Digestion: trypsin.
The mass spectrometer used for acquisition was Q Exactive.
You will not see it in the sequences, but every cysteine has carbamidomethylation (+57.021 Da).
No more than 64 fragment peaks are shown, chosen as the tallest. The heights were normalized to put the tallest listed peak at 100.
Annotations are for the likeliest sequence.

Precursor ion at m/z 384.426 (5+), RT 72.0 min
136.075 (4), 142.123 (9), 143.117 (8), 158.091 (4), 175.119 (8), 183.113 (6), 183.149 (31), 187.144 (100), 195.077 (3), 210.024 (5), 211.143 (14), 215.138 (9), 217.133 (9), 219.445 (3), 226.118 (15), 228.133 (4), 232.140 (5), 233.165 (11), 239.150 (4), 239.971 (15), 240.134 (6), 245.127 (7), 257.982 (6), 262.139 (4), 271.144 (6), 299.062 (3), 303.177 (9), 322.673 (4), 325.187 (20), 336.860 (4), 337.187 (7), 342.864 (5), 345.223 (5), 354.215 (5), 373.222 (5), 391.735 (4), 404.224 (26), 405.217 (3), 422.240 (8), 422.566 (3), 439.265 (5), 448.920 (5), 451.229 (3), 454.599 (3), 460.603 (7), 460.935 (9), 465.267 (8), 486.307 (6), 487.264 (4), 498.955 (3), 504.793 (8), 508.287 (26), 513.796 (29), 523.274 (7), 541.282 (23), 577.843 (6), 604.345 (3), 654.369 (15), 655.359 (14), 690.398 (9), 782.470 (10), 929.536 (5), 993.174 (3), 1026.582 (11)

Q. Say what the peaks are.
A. 175.119 -> y1 +R, 232.140 -> y2 +G, 303.177 -> y3 +A, 404.224 -> y4 +T, 541.282 -> y5 +H, 271.144 -> y5^2, 654.369 -> y6 +L, 782.470 -> y7 +K, 391.735 -> y7^2, 929.536 -> y8 +F, 465.267 -> y8^2, 1026.582 -> y9 +P, 513.796 -> y9^2, 342.864 -> y9^3, 577.843 -> y10^2 +K, 690.398 -> y12^2 +PQ, 460.603 -> y12^3, 215.138 -> b2 +TI, 158.091 -> y1-NH3, 523.274 -> y5-H2O, 262.139 -> y5-H2O^2, 504.793 -> y9-H2O^2, 187.144 -> a2, 183.149 -> internal IP-CO, 211.143 -> internal IP, 217.133 -> internal PF-CO, 226.118 -> internal PQ, 228.133 -> internal IN, 245.127 -> internal PF, 325.187 -> internal PIN, 354.215 -> internal PQK, 373.222 -> internal KPF, 422.240 -> internal PINP, 486.307 -> internal PFKL, 460.935 -> y12^3 13C

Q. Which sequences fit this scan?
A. TIPINPQKPFKLHTAGR
Chance of being right: 0.99

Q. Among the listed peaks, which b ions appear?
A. b2.

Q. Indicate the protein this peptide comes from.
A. Pyruvate dehydrogenase E1 component subunit alpha (C3747_2g671, O96865, Trypanosoma cruzi), residues 14 to 30; it is shared, with other genes numbering 3.

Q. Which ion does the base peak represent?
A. The ion at m/z 187.144 is a2, corresponding to the first 2 residues (TI), charge 1+, minus CO.